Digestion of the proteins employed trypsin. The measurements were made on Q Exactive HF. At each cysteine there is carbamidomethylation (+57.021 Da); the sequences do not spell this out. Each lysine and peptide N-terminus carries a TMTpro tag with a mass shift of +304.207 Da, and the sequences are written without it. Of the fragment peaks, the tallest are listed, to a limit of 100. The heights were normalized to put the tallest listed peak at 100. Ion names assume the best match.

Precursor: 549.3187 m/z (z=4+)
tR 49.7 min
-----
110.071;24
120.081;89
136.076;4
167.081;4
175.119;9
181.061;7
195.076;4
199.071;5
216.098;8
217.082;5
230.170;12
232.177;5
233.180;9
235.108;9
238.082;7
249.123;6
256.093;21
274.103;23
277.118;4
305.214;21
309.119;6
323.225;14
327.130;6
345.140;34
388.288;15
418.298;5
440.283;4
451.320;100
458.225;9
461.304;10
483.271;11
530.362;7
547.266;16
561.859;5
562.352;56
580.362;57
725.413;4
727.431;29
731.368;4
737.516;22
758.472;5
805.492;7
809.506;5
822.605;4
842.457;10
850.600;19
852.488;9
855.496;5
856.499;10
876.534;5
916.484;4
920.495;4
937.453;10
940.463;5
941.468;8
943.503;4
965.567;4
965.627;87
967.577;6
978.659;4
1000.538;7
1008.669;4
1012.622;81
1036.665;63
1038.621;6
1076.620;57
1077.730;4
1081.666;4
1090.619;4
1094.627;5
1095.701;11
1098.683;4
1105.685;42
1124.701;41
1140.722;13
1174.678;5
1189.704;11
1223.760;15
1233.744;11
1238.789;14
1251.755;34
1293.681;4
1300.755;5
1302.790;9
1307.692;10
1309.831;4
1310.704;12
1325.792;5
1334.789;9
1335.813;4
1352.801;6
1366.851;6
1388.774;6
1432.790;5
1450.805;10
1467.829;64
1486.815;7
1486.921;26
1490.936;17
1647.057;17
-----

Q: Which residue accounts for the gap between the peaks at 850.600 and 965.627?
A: A gap of 115.027 fits aspartate (D), residue mass 115.027.

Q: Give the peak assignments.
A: 451.320 is y1+ +K; 580.362 is y2+ +E; 727.431 is y3+ +F; 842.457 is y4+ +D; 943.503 is y5+ +T; 737.516 is b1+ +K; 850.600 is b2+ +I; 965.627 is b3+ +D; 1036.665 is b4+ +A; 562.352 is b5++ +S; 1251.755 is b6+ +Q; 1352.801 is b7+ +T; 1467.829 is b8+ +D; 1105.685 is b5-H2O+; 1233.744 is b6-H2O+; 1334.789 is b7-H2O+; 1450.805 is b8-NH3+; 725.413 is b8-H2O++; 822.605 is a2+; 1008.669 is a4+; 1223.760 is a6+; 199.071 is internal-TD-H2O; 216.098 is internal-SQ; 217.082 is internal-TD; 249.123 is internal-FE-CO; 256.093 is internal-DAS-H2O; 274.103 is internal-DAS; 277.118 is internal-FE; 327.130 is internal-QTD-H2O; 345.140 is internal-QTD; 120.081 is F immonium; 305.214 is tag ion

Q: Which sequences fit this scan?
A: KIDASQTDFEK 0.99

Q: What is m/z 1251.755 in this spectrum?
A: Identity of m/z 1251.755: b6+ - the first 6 residues (KIDASQ), charge 1+.

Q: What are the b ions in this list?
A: b1, b2, b3, b4, b5, b6, b7 and b8.

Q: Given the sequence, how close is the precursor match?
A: With a calculated m/z of 549.3188, the error comes to -0.3 ppm.

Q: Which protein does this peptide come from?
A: Protein transport protein Sec31A (Sec31a, Q9Z2Q1), residues 460 to 470.